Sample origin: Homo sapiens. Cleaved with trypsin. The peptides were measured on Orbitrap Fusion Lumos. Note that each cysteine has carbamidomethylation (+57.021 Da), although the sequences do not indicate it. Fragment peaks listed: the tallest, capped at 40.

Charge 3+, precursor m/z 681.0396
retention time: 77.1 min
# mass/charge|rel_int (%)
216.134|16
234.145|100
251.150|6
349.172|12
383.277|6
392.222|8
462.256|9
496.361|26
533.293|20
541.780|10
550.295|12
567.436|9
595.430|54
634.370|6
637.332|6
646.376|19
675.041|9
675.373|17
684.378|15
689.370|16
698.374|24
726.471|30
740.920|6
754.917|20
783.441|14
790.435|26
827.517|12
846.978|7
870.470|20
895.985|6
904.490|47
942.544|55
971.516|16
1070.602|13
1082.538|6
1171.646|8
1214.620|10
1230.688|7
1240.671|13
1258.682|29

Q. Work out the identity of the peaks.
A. y2 +SK at 234.145, y3 +D at 349.172, y4 +L at 462.256, y5 +A at 533.293, y6 +L at 646.376, y7 +H at 783.441, y7²⁺ at 392.222, y8 +S at 870.470, y9 +T at 971.516, y10²⁺ +Q at 550.295, b3 +RLL at 383.277, b4 +L at 496.361, b5 +V at 595.430, b6 +M at 726.471, b7 +T at 827.517, b8 +D at 942.544, b9 +Q at 1070.602, b10 +T at 1171.646, b11 +S at 1258.682, b12²⁺ +H at 698.374, b13²⁺ +L at 754.917, b14²⁺ +A at 790.435, b15²⁺ +L at 846.978, b16²⁺ +D at 904.490, y2-H2O at 216.134, y10-NH3 at 1082.538, y10-NH3²⁺ at 541.780, b11-H2O at 1240.671, b12-H2O²⁺ at 689.370, b16-NH3²⁺ at 895.985, a5 at 567.436, a11 at 1230.688, prec-H2O³⁺ at 675.041, prec-NH3³⁺ at 675.373, int(HL) at 251.150

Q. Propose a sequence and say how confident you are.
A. RLLLVMTDQTSHLALDSK, probability 0.99

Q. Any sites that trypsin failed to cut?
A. 1 in total, after R1.

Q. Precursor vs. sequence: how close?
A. That is an error of -3.3 ppm, since the calculated m/z is 681.0419.

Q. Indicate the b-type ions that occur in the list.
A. b3, b4, b5, b6, b7, b8, b9, b10, b11, b12, b13, b14, b15 and b16.

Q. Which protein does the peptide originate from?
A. Integrin beta-8 (ITGB8, P26012), residues 278 to 295.